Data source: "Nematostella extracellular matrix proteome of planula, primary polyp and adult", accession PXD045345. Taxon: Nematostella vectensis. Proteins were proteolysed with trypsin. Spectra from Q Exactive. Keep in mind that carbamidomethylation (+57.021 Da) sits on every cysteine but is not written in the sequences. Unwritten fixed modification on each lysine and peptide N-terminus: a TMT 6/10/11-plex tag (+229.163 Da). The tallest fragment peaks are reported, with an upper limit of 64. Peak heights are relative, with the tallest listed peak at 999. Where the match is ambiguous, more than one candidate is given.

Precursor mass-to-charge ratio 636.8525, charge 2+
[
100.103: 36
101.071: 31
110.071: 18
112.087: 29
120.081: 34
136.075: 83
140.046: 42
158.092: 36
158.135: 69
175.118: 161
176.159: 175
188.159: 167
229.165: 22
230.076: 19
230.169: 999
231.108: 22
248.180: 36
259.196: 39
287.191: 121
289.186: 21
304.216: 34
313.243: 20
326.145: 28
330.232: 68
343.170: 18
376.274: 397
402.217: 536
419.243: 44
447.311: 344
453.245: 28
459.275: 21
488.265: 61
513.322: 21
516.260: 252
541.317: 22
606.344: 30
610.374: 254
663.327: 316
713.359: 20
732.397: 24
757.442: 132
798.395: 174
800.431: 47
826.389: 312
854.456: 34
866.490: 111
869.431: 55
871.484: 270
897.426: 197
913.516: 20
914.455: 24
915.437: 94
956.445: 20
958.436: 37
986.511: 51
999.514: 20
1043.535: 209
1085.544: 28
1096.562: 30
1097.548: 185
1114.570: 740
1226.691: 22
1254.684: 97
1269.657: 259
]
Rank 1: GDNFYAK - secure, 99%
Modifications: only the fixed ones | Error: -0.9 ppm | Explained intensity: 60% | Bond coverage: 6 of 6 | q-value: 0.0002 | From protein: Tropomyosin (NEMVEDRAFT_v1g184098, A7S0C0)
Labelled peaks: immonium F at 120.081, immonium Y at 136.075, internal-DN at 230.076, cleaved tag at 230.169, a1 at 259.196, b1 at 287.191, y1 at 376.274, b2 at 402.217, y2 at 447.311, a3 at 488.265, b3 at 516.260, y3 at 610.374, b4 at 663.327, y4 at 757.442, a5 at 798.395, b5 at 826.389, y5-NH3 at 854.456, a6 at 869.431, y5 at 871.484, b6 at 897.426, y6 at 986.511